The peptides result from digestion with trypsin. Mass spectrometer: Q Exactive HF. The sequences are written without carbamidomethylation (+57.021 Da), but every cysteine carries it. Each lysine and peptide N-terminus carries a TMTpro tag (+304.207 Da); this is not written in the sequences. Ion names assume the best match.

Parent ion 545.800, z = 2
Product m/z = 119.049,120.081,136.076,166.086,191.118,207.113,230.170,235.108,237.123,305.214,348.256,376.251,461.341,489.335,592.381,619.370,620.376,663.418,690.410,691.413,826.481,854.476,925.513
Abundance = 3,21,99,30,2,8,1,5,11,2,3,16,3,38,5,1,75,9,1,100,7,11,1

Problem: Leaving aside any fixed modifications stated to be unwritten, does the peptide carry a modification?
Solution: Modifications to report: none.

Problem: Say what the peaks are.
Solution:
166.086  y1 +F
237.123  y2 +A
376.251  b1 +A
489.335  b2 +L
620.376  b3 +M
691.413  b4 +A
854.476  b5 +Y
925.513  b6 +A
348.256  a1
461.341  a2
592.381  a3
663.418  a4
826.481  a5
207.113  internal AY-28
235.108  internal AY
120.081  immonium F
136.076  immonium Y
305.214  whole tag

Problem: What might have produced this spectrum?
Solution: ALMAYAF, 99%

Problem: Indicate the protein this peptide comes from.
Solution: Alpha-1-inhibitor 3 (A1i3, P14046), residues 1151 to 1157; it is shared, with other genes numbering 4.

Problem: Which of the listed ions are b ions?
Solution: b1, b2, b3, b4, b5 and b6.

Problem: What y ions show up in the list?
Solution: y1 and y2.